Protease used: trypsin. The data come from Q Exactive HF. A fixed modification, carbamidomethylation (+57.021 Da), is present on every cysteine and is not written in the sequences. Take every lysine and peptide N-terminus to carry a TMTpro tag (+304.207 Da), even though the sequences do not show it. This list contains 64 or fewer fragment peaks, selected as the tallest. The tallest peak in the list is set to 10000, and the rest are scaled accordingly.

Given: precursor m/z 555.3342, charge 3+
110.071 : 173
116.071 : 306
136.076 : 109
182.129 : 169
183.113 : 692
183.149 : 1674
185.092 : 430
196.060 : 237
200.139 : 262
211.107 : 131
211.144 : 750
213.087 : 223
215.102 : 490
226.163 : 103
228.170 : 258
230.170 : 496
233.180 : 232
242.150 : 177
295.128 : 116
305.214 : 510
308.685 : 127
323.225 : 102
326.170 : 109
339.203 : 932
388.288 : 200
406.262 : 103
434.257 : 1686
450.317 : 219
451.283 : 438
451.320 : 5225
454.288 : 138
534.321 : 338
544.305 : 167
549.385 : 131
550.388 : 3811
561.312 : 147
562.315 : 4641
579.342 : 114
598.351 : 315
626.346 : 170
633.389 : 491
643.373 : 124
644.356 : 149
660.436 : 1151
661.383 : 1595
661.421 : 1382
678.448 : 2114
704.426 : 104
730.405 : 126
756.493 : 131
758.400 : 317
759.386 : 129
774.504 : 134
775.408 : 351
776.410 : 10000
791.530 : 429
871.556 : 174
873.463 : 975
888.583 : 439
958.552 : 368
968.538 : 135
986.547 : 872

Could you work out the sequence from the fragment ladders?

Neutral mass 1662.981 Da (precursor m/z 555.3342, 3+).

y ions: C-terminus first, starting mass water plus a proton (19.018):
y1 451.320: +432.302 = K(+304.21)
y2 550.388: +99.068 = V
y3 678.448: +128.060 = Q
y4 791.530: +113.082 = L/I
y5 888.583: +97.053 = P
Remainder from the last y ion to MH+: 775.41 = an unresolved gap

b series, N-terminal residue first, counted from a proton (1.007):
b1 434.257: +433.250 = E with the terminal +304.21
b2 562.315: +128.058 = Q
b3 661.383: +99.068 = V
b4 776.410: +115.027 = D
b5 873.463: +97.053 = P
b6 986.547: +113.084 = L/I
From the last b ion to the whole peptide (MH+ - H2O): 659.43 = an unresolved gap

Peptide: EQVDPLQVK | calculated mass: 1662.980 Da. Telling L from I takes more than these masses.

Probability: 0.99
Interpreted peaks:
| m/z | ion |
|---|---|
| 776.410 | b4+ |
| 451.320 | y1+ |
| 562.315 | b2+ |
| 550.388 | y2+ |
| 678.448 | y3+ |
| 434.257 | b1+ |
| 183.149 | internal-PL-CO |
| 661.383 | b3+ |
| 661.421 | y3-NH3+ |
| 660.436 | y3-H2O+ |
| 873.463 | b5+ |
| 339.203 | internal-PLQ |
| 986.547 | b6+ |
| 211.144 | internal-PL |
| 305.214 | tag ion |
| 633.389 | a3+ |
| 215.102 | internal-VD |
| 888.583 | y5+ |
| 185.092 | internal-DP-CO |
| 791.530 | y4+ |
| 958.552 | a6+ |
| 534.321 | a2+ |
| 758.400 | b4-H2O+ |
| 213.087 | internal-DP |
| 242.150 | internal-LQ |
| 871.556 | y5-NH3+ |
| 544.305 | b2-H2O+ |
| 644.356 | b3-NH3+ |
| 968.538 | b6-H2O+ |
| 774.504 | y4-NH3+ |
| 759.386 | b4-NH3+ |
| 643.373 | b3-H2O+ |
| 326.170 | internal-DPL |
| 226.163 | y1++ |
| 406.262 | a1+ |